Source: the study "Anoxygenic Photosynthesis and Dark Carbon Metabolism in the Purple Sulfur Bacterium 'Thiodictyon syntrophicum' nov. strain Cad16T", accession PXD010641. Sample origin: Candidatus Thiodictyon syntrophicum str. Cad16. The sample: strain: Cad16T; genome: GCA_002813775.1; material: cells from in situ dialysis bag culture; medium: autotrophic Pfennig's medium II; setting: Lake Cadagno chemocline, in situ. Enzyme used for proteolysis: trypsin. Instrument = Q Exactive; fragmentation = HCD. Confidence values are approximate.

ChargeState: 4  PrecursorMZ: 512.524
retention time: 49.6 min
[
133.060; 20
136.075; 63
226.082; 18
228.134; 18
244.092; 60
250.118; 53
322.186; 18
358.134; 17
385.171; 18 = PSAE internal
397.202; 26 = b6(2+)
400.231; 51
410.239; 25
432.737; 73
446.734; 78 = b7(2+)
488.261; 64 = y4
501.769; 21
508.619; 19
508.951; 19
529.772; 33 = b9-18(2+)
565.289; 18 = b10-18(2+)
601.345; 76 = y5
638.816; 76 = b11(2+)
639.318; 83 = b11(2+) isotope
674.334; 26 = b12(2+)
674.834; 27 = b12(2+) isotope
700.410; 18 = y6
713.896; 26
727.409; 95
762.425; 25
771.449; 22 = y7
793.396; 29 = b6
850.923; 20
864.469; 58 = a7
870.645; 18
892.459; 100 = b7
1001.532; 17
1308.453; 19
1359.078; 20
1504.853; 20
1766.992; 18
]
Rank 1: HLRQEEVPSAEAVLGHFK [0.90]
Elemental formula: C91H143N27O27 | Calculated monoisotopic mass: 2046.0647 Da | Share of listed intensity explained: 50% | Bond coverage: 6 of 17 | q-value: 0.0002 | Order not fixed by the main ion series: H1-E6, P8-E11, G15-K18